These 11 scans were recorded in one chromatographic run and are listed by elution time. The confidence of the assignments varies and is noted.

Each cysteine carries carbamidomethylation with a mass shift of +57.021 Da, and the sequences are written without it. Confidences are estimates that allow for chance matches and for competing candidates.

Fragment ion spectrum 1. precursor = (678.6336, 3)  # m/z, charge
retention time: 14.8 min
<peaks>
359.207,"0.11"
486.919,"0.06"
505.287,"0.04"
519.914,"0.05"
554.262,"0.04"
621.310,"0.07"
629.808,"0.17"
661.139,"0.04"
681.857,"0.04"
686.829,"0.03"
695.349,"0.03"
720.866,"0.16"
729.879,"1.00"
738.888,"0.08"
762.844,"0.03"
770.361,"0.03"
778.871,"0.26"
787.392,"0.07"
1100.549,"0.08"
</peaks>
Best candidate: SGSMDPSGAHPSVRQT[+79.9663]PSR
ID confidence: toss-up, 60%
Also possible: SGSMDPSGAHPS[+79.9663]VRQTPSR [long shot, 25%]; something unlisted [long shot, 15%]
Peaks accounted for for the first candidate:
<peaks>
359.207,"0.11" y3+
486.919,"0.06" unknown
505.287,"0.04" y9-H3PO4++
519.914,"0.05" unknown
554.262,"0.04" y9++
621.310,"0.07" unknown
629.808,"0.17" unknown
661.139,"0.04" unknown
681.857,"0.04" unknown
686.829,"0.03" y12++
695.349,"0.03" unknown
720.866,"0.16" unknown
729.879,"1.00" y14-H3PO4++
738.888,"0.08" unknown
762.844,"0.03" unknown
770.361,"0.03" y14-NH3++
778.871,"0.26" y14++
787.392,"0.07" y15-H3PO4++
1100.549,"0.08" unknown
</peaks>

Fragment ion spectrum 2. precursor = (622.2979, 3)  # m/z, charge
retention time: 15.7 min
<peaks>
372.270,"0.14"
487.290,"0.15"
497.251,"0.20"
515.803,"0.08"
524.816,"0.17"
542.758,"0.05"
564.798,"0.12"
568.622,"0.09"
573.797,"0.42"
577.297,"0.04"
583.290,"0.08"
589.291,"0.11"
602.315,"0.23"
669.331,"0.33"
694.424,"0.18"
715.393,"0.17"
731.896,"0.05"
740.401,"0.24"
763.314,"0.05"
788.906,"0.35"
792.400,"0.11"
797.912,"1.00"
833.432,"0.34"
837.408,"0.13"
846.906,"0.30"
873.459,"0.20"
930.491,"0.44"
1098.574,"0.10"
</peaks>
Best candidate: TADGRVS[+79.9663]PAGGTLDDKPK
ID confidence: near certain, 99%
Also possible: none
Matched intensity: 63%
Bond coverage: 7 of 17
Peaks accounted for:
<peaks>
372.270,"0.14" unknown
487.290,"0.15" y4+
497.251,"0.20" unknown
515.803,"0.08" unknown
524.816,"0.17" unknown
542.758,"0.05" unknown
564.798,"0.12" unknown
568.622,"0.09" unknown
573.797,"0.42" unknown
577.297,"0.04" unknown
583.290,"0.08" b6-NH3+
589.291,"0.11" unknown
602.315,"0.23" y5+
669.331,"0.33" b7-H3PO4+
694.424,"0.18" unknown
715.393,"0.17" y6+
731.896,"0.05" unknown
740.401,"0.24" y15-H3PO4++
763.314,"0.05" unknown
788.906,"0.35" unknown
792.400,"0.11" unknown
797.912,"1.00" y16-H3PO4++
833.432,"0.34" y17-H3PO4++
837.408,"0.13" b9-H3PO4+
846.906,"0.30" y16++
873.459,"0.20" y8+
930.491,"0.44" y9+
1098.574,"0.10" y11+
</peaks>

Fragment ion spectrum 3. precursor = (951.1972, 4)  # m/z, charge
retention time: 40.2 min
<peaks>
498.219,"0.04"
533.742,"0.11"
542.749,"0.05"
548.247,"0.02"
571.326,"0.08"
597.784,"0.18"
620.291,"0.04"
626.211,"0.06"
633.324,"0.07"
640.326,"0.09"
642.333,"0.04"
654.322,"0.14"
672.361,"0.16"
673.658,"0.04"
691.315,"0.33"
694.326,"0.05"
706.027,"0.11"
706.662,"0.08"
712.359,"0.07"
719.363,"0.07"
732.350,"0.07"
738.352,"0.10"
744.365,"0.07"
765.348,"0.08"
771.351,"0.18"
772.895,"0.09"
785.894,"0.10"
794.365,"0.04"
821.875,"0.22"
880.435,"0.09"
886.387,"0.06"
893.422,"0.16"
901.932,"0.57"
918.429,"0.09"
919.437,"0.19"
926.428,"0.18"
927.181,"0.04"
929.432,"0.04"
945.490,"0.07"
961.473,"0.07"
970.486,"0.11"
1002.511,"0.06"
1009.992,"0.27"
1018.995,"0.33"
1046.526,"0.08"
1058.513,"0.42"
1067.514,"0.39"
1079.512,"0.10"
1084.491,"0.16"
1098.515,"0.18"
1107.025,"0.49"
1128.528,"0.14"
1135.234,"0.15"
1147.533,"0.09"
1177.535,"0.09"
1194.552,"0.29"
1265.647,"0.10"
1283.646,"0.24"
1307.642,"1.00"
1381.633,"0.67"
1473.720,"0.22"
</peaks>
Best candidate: VKEVHDELEDLPSPPPPLS[+79.9663]PPPTTS[+79.9663]PHKQTEDK
ID confidence: toss-up, 45%
Also possible: VKEVHDELEDLPS[+79.9663]PPPPLSPPPTTS[+79.9663]PHKQTEDK [long shot, 30%]; VKEVHDELEDLPSPPPPLS[+79.9663]PPPTT[+79.9663]SPHKQTEDK [long shot, 5%]; something unlisted [long shot, 20%]
Peaks accounted for for the first candidate:
<peaks>
498.219,"0.04" unknown
533.742,"0.11" unknown
542.749,"0.05" unknown
548.247,"0.02" y14+++
571.326,"0.08" unknown
597.784,"0.18" b10++
620.291,"0.04" y5+
626.211,"0.06" unknown
633.324,"0.07" unknown
640.326,"0.09" unknown
642.333,"0.04" unknown
654.322,"0.14" b11++
672.361,"0.16" unknown
673.658,"0.04" unknown
691.315,"0.33" unknown
694.326,"0.05" unknown
706.027,"0.11" unknown
706.662,"0.08" unknown
712.359,"0.07" unknown
719.363,"0.07" unknown
732.350,"0.07" unknown
738.352,"0.10" unknown
744.365,"0.07" unknown
765.348,"0.08" unknown
771.351,"0.18" unknown
772.895,"0.09" y14-H3PO4++
785.894,"0.10" b14-H2O++
794.365,"0.04" unknown
821.875,"0.22" y14++
880.435,"0.09" unknown
886.387,"0.06" unknown
893.422,"0.16" unknown
901.932,"0.57" unknown
918.429,"0.09" unknown
919.437,"0.19" unknown
926.428,"0.18" y32++++
927.181,"0.04" unknown
929.432,"0.04" unknown
945.490,"0.07" unknown
961.473,"0.07" y17-H3PO4++
970.486,"0.11" unknown
1002.511,"0.06" unknown
1009.992,"0.27" y18-H3PO4++
1018.995,"0.33" unknown
1046.526,"0.08" unknown
1058.513,"0.42" y19-H3PO4++
1067.514,"0.39" unknown
1079.512,"0.10" unknown
1084.491,"0.16" unknown
1098.515,"0.18" unknown
1107.025,"0.49" y20-H3PO4++
1128.528,"0.14" unknown
1135.234,"0.15" unknown
1147.533,"0.09" y20-NH3++
1177.535,"0.09" b10-NH3+
1194.552,"0.29" b10+
1265.647,"0.10" unknown
1283.646,"0.24" unknown
1307.642,"1.00" b11+
1381.633,"0.67" unknown
1473.720,"0.22" b13-H2O+
</peaks>

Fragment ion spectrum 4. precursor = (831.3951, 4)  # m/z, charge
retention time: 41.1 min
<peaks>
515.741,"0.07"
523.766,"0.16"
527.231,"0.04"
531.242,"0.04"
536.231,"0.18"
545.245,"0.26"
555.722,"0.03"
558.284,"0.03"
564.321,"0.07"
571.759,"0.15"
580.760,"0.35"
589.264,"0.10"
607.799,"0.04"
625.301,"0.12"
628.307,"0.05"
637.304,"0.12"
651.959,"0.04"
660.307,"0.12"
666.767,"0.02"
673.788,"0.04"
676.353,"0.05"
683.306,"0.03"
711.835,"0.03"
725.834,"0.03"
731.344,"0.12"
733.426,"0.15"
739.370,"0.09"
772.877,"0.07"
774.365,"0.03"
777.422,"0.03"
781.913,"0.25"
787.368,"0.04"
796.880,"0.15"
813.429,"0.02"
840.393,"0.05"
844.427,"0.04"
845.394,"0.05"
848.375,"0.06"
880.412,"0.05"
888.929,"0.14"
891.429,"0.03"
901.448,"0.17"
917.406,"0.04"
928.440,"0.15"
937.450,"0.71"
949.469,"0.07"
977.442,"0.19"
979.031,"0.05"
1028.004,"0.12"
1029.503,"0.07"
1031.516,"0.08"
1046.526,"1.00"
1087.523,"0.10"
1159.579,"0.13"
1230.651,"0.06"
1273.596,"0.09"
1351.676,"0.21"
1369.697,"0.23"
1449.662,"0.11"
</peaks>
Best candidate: KKGDGVLDS[+79.9663]PDSGLPPSPSPSHWGLAAGGGGGER
ID confidence: likely, 75%
Also possible: KKGDGVLDSPDS[+79.9663]GLPPSPSPSHWGLAAGGGGGER [long shot, 15%]
Peaks accounted for for the first candidate:
<peaks>
515.741,"0.07" unknown
523.766,"0.16" unknown
527.231,"0.04" unknown
531.242,"0.04" unknown
536.231,"0.18" unknown
545.245,"0.26" unknown
555.722,"0.03" unknown
558.284,"0.03" unknown
564.321,"0.07" unknown
571.759,"0.15" unknown
580.760,"0.35" unknown
589.264,"0.10" y7+
607.799,"0.04" unknown
625.301,"0.12" y20+++
628.307,"0.05" unknown
637.304,"0.12" unknown
651.959,"0.04" unknown
660.307,"0.12" y8+
666.767,"0.02" unknown
673.788,"0.04" unknown
676.353,"0.05" b14-H3PO4++
683.306,"0.03" unknown
711.835,"0.03" unknown
725.834,"0.03" unknown
731.344,"0.12" y9+
733.426,"0.15" unknown
739.370,"0.09" unknown
772.877,"0.07" unknown
774.365,"0.03" unknown
777.422,"0.03" unknown
781.913,"0.25" unknown
787.368,"0.04" unknown
796.880,"0.15" y17++
813.429,"0.02" unknown
840.393,"0.05" y18++
844.427,"0.04" y10+
845.394,"0.05" unknown
848.375,"0.06" unknown
880.412,"0.05" y19-NH3++
888.929,"0.14" y19++
891.429,"0.03" unknown
901.448,"0.17" y11+
917.406,"0.04" unknown
928.440,"0.15" y20-H2O++
937.450,"0.71" y20++
949.469,"0.07" unknown
977.442,"0.19" unknown
979.031,"0.05" unknown
1028.004,"0.12" unknown
1029.503,"0.07" unknown
1031.516,"0.08" unknown
1046.526,"1.00" unknown
1087.523,"0.10" y12+
1159.579,"0.13" unknown
1230.651,"0.06" unknown
1273.596,"0.09" unknown
1351.676,"0.21" b14-H3PO4+
1369.697,"0.23" unknown
1449.662,"0.11" b14+
</peaks>

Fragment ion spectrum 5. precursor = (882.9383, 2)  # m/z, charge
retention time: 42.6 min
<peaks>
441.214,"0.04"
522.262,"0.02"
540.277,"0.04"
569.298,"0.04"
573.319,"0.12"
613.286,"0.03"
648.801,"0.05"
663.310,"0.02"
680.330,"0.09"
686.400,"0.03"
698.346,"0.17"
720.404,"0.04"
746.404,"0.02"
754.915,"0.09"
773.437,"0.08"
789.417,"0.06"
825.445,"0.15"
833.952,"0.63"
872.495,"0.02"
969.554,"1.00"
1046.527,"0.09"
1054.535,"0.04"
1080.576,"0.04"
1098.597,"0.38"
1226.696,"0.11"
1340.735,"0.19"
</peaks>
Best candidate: SAS[+79.9663]VNKEPVSLPGIMR
ID confidence: likely, 80%
Also possible: S[+79.9663]ASVNKEPVSLPGIMR [long shot, 20%]
Peaks accounted for for the first candidate:
<peaks>
441.214,"0.04" b5-H3PO4+
522.262,"0.02" unknown
540.277,"0.04" unknown
569.298,"0.04" b6-H3PO4+
573.319,"0.12" y5+
613.286,"0.03" unknown
648.801,"0.05" unknown
663.310,"0.02" unknown
680.330,"0.09" unknown
686.400,"0.03" y6+
698.346,"0.17" b7-H3PO4+
720.404,"0.04" y13++
746.404,"0.02" unknown
754.915,"0.09" y14-H3PO4++
773.437,"0.08" y7+
789.417,"0.06" unknown
825.445,"0.15" unknown
833.952,"0.63" p-H3PO4++
872.495,"0.02" y8+
969.554,"1.00" y9+
1046.527,"0.09" unknown
1054.535,"0.04" unknown
1080.576,"0.04" y10-H2O+
1098.597,"0.38" y10+
1226.696,"0.11" y11+
1340.735,"0.19" y12+
</peaks>

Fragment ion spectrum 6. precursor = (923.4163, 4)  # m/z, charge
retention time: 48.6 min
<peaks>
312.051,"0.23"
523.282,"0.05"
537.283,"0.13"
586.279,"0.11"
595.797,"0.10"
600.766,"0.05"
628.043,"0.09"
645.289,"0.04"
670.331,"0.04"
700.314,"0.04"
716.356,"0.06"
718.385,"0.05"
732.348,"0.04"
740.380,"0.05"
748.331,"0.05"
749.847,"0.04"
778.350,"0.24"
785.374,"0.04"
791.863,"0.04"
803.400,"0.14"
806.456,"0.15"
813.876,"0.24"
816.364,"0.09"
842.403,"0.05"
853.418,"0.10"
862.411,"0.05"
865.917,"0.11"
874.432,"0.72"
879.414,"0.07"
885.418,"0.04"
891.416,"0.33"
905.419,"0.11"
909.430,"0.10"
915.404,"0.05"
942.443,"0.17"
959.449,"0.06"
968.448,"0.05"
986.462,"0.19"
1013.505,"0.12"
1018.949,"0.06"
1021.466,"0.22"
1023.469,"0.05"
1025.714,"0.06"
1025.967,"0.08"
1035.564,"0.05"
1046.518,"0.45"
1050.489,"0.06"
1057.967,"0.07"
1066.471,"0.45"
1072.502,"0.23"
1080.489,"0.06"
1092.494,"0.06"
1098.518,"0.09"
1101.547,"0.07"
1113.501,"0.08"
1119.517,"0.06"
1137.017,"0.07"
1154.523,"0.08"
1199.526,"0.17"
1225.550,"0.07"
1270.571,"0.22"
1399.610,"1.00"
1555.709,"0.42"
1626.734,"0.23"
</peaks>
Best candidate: EAGSGPARQS[+79.9663]PVAMETASTGVAGVSSAMDHTFSTTSK
ID confidence: likely, 80%
Also possible: EAGS[+79.9663]GPARQSPVAMETASTGVAGVSSAMDHTFSTTSK [long shot, 5%]
Peaks accounted for for the first candidate:
<peaks>
312.051,"0.23" unknown
523.282,"0.05" y5+
537.283,"0.13" unknown
586.279,"0.11" unknown
595.797,"0.10" b13-H3PO4++
600.766,"0.05" b12-NH3++
628.043,"0.09" unknown
645.289,"0.04" unknown
670.331,"0.04" y6+
700.314,"0.04" y13++
716.356,"0.06" unknown
718.385,"0.05" unknown
732.348,"0.04" unknown
740.380,"0.05" unknown
748.331,"0.05" unknown
749.847,"0.04" y14++
778.350,"0.24" y15++
785.374,"0.04" unknown
791.863,"0.04" unknown
803.400,"0.14" unknown
806.456,"0.15" unknown
813.876,"0.24" y16++
816.364,"0.09" b16-H2O++
842.403,"0.05" unknown
853.418,"0.10" unknown
862.411,"0.05" unknown
865.917,"0.11" unknown
874.432,"0.72" unknown
879.414,"0.07" unknown
885.418,"0.04" unknown
891.416,"0.33" y8-NH3+
905.419,"0.11" unknown
909.430,"0.10" unknown
915.404,"0.05" unknown
942.443,"0.17" y19++
959.449,"0.06" unknown
968.448,"0.05" unknown
986.462,"0.19" unknown
1013.505,"0.12" unknown
1018.949,"0.06" unknown
1021.466,"0.22" y21++
1023.469,"0.05" y9+
1025.714,"0.06" unknown
1025.967,"0.08" unknown
1035.564,"0.05" unknown
1046.518,"0.45" unknown
1050.489,"0.06" unknown
1057.967,"0.07" unknown
1066.471,"0.45" unknown
1072.502,"0.23" unknown
1080.489,"0.06" unknown
1092.494,"0.06" unknown
1098.518,"0.09" unknown
1101.547,"0.07" unknown
1113.501,"0.08" unknown
1119.517,"0.06" unknown
1137.017,"0.07" unknown
1154.523,"0.08" y10+
1199.526,"0.17" b12-H2O+
1225.550,"0.07" y11+
1270.571,"0.22" b13-H2O+
1399.610,"1.00" y13+
1555.709,"0.42" y15+
1626.734,"0.23" y16+
</peaks>

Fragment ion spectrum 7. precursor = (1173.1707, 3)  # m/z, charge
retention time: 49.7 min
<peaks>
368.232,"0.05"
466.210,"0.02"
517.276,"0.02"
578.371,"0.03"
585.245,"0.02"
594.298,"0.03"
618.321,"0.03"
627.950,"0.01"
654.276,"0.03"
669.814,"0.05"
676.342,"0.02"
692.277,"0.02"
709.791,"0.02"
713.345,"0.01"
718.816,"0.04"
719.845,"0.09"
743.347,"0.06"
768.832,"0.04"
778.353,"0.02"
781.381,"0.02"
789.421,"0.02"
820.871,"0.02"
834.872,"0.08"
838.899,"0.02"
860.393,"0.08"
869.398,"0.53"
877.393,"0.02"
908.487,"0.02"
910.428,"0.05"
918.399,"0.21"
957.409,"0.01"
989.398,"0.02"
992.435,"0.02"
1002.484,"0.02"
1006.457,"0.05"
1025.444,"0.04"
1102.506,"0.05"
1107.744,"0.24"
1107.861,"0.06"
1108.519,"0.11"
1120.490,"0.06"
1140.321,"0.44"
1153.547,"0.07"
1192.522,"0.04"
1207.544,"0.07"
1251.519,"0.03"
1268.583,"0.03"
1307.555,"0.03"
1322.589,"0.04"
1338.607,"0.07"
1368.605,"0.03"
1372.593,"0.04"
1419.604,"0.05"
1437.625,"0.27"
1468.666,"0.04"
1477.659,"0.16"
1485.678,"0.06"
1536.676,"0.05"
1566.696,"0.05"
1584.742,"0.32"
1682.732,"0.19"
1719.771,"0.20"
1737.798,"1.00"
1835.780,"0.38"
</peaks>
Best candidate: VKAS[+79.9663]PITNDGEDEFVPSDGLDKDEYTFS[+79.9663]PGK
ID confidence: very likely, 95%
Also possible: VKAS[+79.9663]PITNDGEDEFVPSDGLDKDEYT[+79.9663]FSPGK [long shot, 5%]
Matched intensity: 65%
Bond coverage: 8 of 30
Peaks accounted for for the first candidate:
<peaks>
368.232,"0.05" b4-H3PO4+
466.210,"0.02" b4+
517.276,"0.02" y5-H3PO4+
578.371,"0.03" b6-H3PO4+
585.245,"0.02" unknown
594.298,"0.03" unknown
618.321,"0.03" y6-H3PO4+
627.950,"0.01" unknown
654.276,"0.03" b12++
669.814,"0.05" b13-H3PO4++
676.342,"0.02" b6+
692.277,"0.02" unknown
709.791,"0.02" b13-H2O++
713.345,"0.01" unknown
718.816,"0.04" unknown
719.845,"0.09" y13-H3PO4++
743.347,"0.06" b14-H3PO4++
768.832,"0.04" y13++
778.353,"0.02" unknown
781.381,"0.02" y7-H3PO4+
789.421,"0.02" unknown
820.871,"0.02" y15-H3PO4++
834.872,"0.08" unknown
838.899,"0.02" unknown
860.393,"0.08" unknown
869.398,"0.53" y16-H3PO4++
877.393,"0.02" unknown
908.487,"0.02" b9-H3PO4+
910.428,"0.05" y8-H3PO4+
918.399,"0.21" y16++
957.409,"0.01" unknown
989.398,"0.02" unknown
992.435,"0.02" unknown
1002.484,"0.02" unknown
1006.457,"0.05" b9+
1025.444,"0.04" y9-H3PO4+
1102.506,"0.05" unknown
1107.744,"0.24" unknown
1107.861,"0.06" unknown
1108.519,"0.11" unknown
1120.490,"0.06" unknown
1140.321,"0.44" unknown
1153.547,"0.07" y10-H3PO4+
1192.522,"0.04" b11+
1207.544,"0.07" y22-H3PO4++
1251.519,"0.03" y10+
1268.583,"0.03" y11-H3PO4+
1307.555,"0.03" b12+
1322.589,"0.04" unknown
1338.607,"0.07" b13-H3PO4+
1368.605,"0.03" unknown
1372.593,"0.04" y25-H3PO4++
1419.604,"0.05" unknown
1437.625,"0.27" unknown
1468.666,"0.04" unknown
1477.659,"0.16" y27-H3PO4++
1485.678,"0.06" b14-H3PO4+
1536.676,"0.05" y13+
1566.696,"0.05" unknown
1584.742,"0.32" b15-H3PO4+
1682.732,"0.19" b15+
1719.771,"0.20" unknown
1737.798,"1.00" y16-H3PO4+
1835.780,"0.38" y16+
</peaks>

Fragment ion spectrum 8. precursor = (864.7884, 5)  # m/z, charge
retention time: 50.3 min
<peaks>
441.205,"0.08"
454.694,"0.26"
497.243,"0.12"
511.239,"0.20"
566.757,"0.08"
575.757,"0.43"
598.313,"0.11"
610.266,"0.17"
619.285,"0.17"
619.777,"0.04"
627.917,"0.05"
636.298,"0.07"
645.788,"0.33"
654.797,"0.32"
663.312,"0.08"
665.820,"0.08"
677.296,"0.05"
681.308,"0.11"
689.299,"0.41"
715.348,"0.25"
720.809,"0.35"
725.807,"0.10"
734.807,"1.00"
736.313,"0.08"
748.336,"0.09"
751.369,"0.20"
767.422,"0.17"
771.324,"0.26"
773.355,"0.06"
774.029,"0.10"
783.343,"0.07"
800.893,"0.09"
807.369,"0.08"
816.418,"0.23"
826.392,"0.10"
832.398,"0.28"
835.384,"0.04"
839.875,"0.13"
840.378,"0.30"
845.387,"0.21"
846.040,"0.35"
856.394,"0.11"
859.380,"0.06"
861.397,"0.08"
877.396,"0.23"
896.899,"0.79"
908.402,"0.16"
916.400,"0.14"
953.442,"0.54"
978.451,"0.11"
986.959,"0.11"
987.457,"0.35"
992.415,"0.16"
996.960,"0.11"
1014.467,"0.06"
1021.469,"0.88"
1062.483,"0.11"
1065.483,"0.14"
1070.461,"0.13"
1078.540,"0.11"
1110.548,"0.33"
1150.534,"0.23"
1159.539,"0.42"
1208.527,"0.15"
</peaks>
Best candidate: DREGPTDHLESACPLNLPLQNNHTAADM[+15.9949]YLS[+79.9663]PVRS[+79.9663]PK
ID confidence: toss-up, 55%
Also possible: DREGPTDHLESACPLNLPLQNNHT[+79.9663]AADM[+15.9949]YLSPVRS[+79.9663]PK [long shot, 15%]; DREGPTDHLESACPLNLPLQNNHT[+79.9663]AADM[+15.9949]YLS[+79.9663]PVRSPK [long shot, 10%]; DREGPTDHLESACPLNLPLQNNHTAADM[+15.9949]Y[+79.9663]LSPVRS[+79.9663]PK [long shot, 5%]; something unlisted [long shot, 15%]
Peaks accounted for for the first candidate:
<peaks>
441.205,"0.08" unknown
454.694,"0.26" b8++
497.243,"0.12" unknown
511.239,"0.20" b9++
566.757,"0.08" b10-H2O++
575.757,"0.43" b10++
598.313,"0.11" unknown
610.266,"0.17" b11-H2O++
619.285,"0.17" b11++
619.777,"0.04" unknown
627.917,"0.05" unknown
636.298,"0.07" unknown
645.788,"0.33" b12-H2O++
654.797,"0.32" b12++
663.312,"0.08" unknown
665.820,"0.08" unknown
677.296,"0.05" y10++
681.308,"0.11" unknown
689.299,"0.41" unknown
715.348,"0.25" unknown
720.809,"0.35" unknown
725.807,"0.10" b13-H2O++
734.807,"1.00" b13++
736.313,"0.08" unknown
748.336,"0.09" unknown
751.369,"0.20" unknown
767.422,"0.17" unknown
771.324,"0.26" b7+
773.355,"0.06" unknown
774.029,"0.10" unknown
783.343,"0.07" b14++
800.893,"0.09" unknown
807.369,"0.08" y14-H3PO4++
816.418,"0.23" unknown
826.392,"0.10" unknown
832.398,"0.28" y7-H3PO4+
835.384,"0.04" unknown
839.875,"0.13" b15++
840.378,"0.30" unknown
845.387,"0.21" unknown
846.040,"0.35" unknown
856.394,"0.11" unknown
859.380,"0.06" unknown
861.397,"0.08" p-NH3^5
877.396,"0.23" unknown
896.899,"0.79" b16++
908.402,"0.16" b8+
916.400,"0.14" unknown
953.442,"0.54" b17++
978.451,"0.11" unknown
986.959,"0.11" unknown
987.457,"0.35" unknown
992.415,"0.16" unknown
996.960,"0.11" unknown
1014.467,"0.06" unknown
1021.469,"0.88" b9+
1062.483,"0.11" unknown
1065.483,"0.14" unknown
1070.461,"0.13" unknown
1078.540,"0.11" unknown
1110.548,"0.33" unknown
1150.534,"0.23" b10+
1159.539,"0.42" unknown
1208.527,"0.15" unknown
</peaks>

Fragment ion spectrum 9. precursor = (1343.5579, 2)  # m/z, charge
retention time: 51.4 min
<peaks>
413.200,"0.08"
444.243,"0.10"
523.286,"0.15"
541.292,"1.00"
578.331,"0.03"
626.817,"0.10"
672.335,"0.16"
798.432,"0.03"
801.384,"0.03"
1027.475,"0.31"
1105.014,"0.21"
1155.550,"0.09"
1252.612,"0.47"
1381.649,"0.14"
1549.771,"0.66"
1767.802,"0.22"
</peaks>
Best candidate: TLSVAAAFNEDEDS[+79.9663]EPEEMPPEAK
ID confidence: toss-up, 40%
Also possible: TLS[+79.9663]VAAAFNEDEDSEPEEMPPEAK [long shot, 10%]; T[+79.9663]LSVAAAFNEDEDSEPEEMPPEAK [long shot, 10%]; something unlisted [toss-up, 40%]
Peaks accounted for for the first candidate:
<peaks>
413.200,"0.08" unknown
444.243,"0.10" y4+
523.286,"0.15" y5-H2O+
541.292,"1.00" y5+
578.331,"0.03" unknown
626.817,"0.10" unknown
672.335,"0.16" y6+
798.432,"0.03" unknown
801.384,"0.03" y7+
1027.475,"0.31" y9+
1105.014,"0.21" unknown
1155.550,"0.09" unknown
1252.612,"0.47" unknown
1381.649,"0.14" unknown
1549.771,"0.66" unknown
1767.802,"0.22" unknown
</peaks>

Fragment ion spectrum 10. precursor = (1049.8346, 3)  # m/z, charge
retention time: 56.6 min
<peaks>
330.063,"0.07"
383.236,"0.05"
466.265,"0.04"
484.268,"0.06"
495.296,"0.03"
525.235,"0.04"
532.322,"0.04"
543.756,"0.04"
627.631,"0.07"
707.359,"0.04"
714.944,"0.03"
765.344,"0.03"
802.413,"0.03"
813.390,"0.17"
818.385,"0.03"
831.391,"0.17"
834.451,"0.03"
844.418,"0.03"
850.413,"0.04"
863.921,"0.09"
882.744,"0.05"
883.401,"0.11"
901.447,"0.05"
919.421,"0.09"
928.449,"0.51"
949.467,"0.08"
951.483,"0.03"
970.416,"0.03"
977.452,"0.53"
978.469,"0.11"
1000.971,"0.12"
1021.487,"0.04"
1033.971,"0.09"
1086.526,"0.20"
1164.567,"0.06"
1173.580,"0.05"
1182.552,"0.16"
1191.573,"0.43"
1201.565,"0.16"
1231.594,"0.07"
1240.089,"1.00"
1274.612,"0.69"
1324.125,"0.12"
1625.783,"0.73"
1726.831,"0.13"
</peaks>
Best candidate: TVSLTPS[+79.9663]PTTQVETPDLVDHDNTSPLFR
ID confidence: likely, 70%
Also possible: TVSLT[+79.9663]PSPTTQVETPDLVDHDNTSPLFR [long shot, 10%]; something unlisted [long shot, 20%]
Peaks accounted for for the first candidate:
<peaks>
330.063,"0.07" unknown
383.236,"0.05" b4-H2O+
466.265,"0.04" unknown
484.268,"0.06" b5-H2O+
495.296,"0.03" unknown
525.235,"0.04" unknown
532.322,"0.04" y4+
543.756,"0.04" unknown
627.631,"0.07" unknown
707.359,"0.04" y12++
714.944,"0.03" unknown
765.344,"0.03" unknown
802.413,"0.03" unknown
813.390,"0.17" y14++
818.385,"0.03" unknown
831.391,"0.17" unknown
834.451,"0.03" y7+
844.418,"0.03" unknown
850.413,"0.04" unknown
863.921,"0.09" y15++
882.744,"0.05" unknown
883.401,"0.11" unknown
901.447,"0.05" unknown
919.421,"0.09" unknown
928.449,"0.51" y16++
949.467,"0.08" y8+
951.483,"0.03" unknown
970.416,"0.03" unknown
977.452,"0.53" unknown
978.469,"0.11" unknown
1000.971,"0.12" unknown
1021.487,"0.04" unknown
1033.971,"0.09" unknown
1086.526,"0.20" y9+
1164.567,"0.06" unknown
1173.580,"0.05" unknown
1182.552,"0.16" unknown
1191.573,"0.43" y21++
1201.565,"0.16" y10+
1231.594,"0.07" unknown
1240.089,"1.00" unknown
1274.612,"0.69" b12-H2O+
1324.125,"0.12" unknown
1625.783,"0.73" y14+
1726.831,"0.13" y15+
</peaks>

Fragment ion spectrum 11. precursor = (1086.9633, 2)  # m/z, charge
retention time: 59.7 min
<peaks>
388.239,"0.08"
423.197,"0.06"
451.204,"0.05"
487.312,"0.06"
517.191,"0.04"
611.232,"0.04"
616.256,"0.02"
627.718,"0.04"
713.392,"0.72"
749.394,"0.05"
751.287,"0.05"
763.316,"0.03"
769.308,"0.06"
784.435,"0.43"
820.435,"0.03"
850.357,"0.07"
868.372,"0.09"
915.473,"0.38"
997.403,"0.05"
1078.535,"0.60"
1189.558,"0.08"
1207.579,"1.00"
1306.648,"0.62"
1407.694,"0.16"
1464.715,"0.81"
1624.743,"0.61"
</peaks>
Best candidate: AYS[+79.9663]FCGTVEYMAPEVVNR
ID confidence: near certain, 99%
Also possible: none
Matched intensity: 90%
Bond coverage: 9 of 17
Peaks accounted for:
<peaks>
388.239,"0.08" unknown
423.197,"0.06" unknown
451.204,"0.05" unknown
487.312,"0.06" unknown
517.191,"0.04" unknown
611.232,"0.04" b5-H3PO4+
616.256,"0.02" unknown
627.718,"0.04" unknown
713.392,"0.72" y6+
749.394,"0.05" unknown
751.287,"0.05" unknown
763.316,"0.03" unknown
769.308,"0.06" unknown
784.435,"0.43" y7+
820.435,"0.03" unknown
850.357,"0.07" unknown
868.372,"0.09" b8-H3PO4+
915.473,"0.38" y8+
997.403,"0.05" b9-H3PO4+
1078.535,"0.60" y9+
1189.558,"0.08" y10-H2O+
1207.579,"1.00" y10+
1306.648,"0.62" y11+
1407.694,"0.16" y12+
1464.715,"0.81" y13+
1624.743,"0.61" y14+
</peaks>

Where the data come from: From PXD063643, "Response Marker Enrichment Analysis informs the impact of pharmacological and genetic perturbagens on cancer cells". The biological source of the sample is Homo sapiens. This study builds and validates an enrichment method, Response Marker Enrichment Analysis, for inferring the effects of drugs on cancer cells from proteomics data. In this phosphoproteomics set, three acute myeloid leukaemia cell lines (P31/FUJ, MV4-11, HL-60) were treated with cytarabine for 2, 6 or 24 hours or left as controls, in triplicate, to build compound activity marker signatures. The proteins had been digested by trypsin. Measurements were performed with Q Exactive as the instrument.